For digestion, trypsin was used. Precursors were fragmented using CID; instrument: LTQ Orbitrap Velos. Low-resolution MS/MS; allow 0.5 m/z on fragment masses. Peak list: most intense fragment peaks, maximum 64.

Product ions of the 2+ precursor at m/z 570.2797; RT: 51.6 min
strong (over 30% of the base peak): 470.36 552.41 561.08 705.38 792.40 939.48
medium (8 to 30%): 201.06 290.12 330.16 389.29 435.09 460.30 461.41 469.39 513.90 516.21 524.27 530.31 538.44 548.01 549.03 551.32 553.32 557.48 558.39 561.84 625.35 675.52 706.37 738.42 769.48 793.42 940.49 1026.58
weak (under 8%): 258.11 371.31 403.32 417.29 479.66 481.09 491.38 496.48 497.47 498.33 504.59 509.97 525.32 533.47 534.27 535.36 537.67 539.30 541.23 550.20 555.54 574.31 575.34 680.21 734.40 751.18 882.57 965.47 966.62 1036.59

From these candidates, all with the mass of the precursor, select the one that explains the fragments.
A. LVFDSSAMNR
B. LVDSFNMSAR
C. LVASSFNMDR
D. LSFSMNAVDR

LSFSMNAVDR, labeled D. Per candidate, the matched b and y ions number 6 for A, 5 for B, 7 for C and 15 for D.

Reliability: 99%
Fragment assignments:
201.06,b2
290.12,y2
330.16,b3-H2O
371.31,y3-H2O
389.29,y3
417.29,b4-H2O
460.30,y4
470.36,y8++
513.90,y9++
561.08,parent-H2O++
574.31,y5
680.21,b6
705.38,y6
706.37,y6 isotope
734.40,b7-NH3
792.40,y7
793.42,y7 isotope
939.48,y8
940.49,y8 isotope
965.47,b9
1026.58,y9